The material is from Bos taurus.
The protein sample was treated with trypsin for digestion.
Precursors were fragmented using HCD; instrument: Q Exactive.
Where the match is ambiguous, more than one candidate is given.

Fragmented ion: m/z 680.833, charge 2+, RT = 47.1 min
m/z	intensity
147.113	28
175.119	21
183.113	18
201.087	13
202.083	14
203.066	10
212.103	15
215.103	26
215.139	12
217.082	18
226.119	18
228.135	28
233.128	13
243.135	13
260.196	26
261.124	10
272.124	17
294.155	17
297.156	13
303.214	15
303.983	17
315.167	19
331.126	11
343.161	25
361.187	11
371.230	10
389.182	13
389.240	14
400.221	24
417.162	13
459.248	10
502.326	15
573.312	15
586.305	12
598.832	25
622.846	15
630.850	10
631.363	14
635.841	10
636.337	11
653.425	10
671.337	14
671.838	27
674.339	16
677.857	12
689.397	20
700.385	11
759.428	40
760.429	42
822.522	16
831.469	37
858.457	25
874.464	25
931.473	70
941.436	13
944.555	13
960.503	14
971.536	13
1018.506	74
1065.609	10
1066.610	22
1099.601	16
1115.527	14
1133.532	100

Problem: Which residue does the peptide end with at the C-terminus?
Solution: Lysine, K.

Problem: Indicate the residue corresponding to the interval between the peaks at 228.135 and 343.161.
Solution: They sit 115.026 apart, and that matches aspartate (D) (residue mass 115.027).

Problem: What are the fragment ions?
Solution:
147.113 y1
228.135 b3
260.196 y2
272.124 internal-GVD
315.167 a4
343.161 b4
371.230 y3-H2O
389.240 y3
502.326 y4
631.363 y5
671.838 p-H2O^2+
759.428 y7
874.464 y8
931.473 y9
1018.506 y10
1115.527 y11-H2O
1133.532 y11

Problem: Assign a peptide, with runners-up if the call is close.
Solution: AGVDSGDGAELELK
Estimated confidence: 99%
Likely also present: SEAELAAALSDKR (2+), giving y1 175.119, b2 217.082, y2 303.214, b4 417.162, y6 689.397, y7 760.429, y8 831.469, y9 944.555